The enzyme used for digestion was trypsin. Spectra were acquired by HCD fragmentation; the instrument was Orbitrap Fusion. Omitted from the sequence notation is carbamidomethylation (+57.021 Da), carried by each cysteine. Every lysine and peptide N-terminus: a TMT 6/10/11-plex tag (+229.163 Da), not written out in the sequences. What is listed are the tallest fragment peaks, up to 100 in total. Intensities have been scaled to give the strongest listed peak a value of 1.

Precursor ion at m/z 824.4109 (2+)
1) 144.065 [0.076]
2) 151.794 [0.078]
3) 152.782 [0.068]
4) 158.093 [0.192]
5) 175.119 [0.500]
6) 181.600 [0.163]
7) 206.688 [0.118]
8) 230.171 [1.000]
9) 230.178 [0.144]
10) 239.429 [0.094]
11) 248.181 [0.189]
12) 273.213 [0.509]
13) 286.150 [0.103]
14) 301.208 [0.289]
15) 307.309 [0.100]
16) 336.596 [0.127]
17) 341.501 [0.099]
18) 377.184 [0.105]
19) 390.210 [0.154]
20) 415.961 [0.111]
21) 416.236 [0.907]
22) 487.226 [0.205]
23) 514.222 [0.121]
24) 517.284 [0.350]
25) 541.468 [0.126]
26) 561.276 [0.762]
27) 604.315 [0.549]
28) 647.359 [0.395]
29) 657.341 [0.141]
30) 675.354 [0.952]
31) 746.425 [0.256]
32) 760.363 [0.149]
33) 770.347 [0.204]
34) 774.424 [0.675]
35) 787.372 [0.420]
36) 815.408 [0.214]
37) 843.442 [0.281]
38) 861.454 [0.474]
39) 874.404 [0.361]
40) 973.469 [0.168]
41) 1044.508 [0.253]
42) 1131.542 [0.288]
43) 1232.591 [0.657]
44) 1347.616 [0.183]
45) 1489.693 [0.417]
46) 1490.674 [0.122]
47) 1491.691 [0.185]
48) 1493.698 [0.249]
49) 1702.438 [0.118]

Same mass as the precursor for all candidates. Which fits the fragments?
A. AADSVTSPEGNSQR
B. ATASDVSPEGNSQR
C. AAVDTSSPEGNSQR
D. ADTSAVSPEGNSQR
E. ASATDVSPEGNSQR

D
Matching b and y ions: 9 for A, 11 for B, 9 for C, 17 for D and 11 for E.

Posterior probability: 0.99
Assigned peaks: y(1)-NH3 158.093, y(1) 175.119, intact tag 230.171, a(1) 273.213, y(2)-NH3 286.150, b(1) 301.208, y(3) 390.210, b(2) 416.236, y(4)-NH3 487.226, b(3) 517.284, y(5) 561.276, b(4) 604.315, a(5) 647.359, b(5)-H2O 657.341, b(5) 675.354, a(6) 746.425, y(7)-NH3 770.347, b(6) 774.424, y(7) 787.372, p-H2O 2+ 815.408, b(7)-H2O 843.442, b(7) 861.454, y(8) 874.404, y(9) 973.469, y(10) 1044.508, y(11) 1131.542, y(12) 1232.591, y(13) 1347.616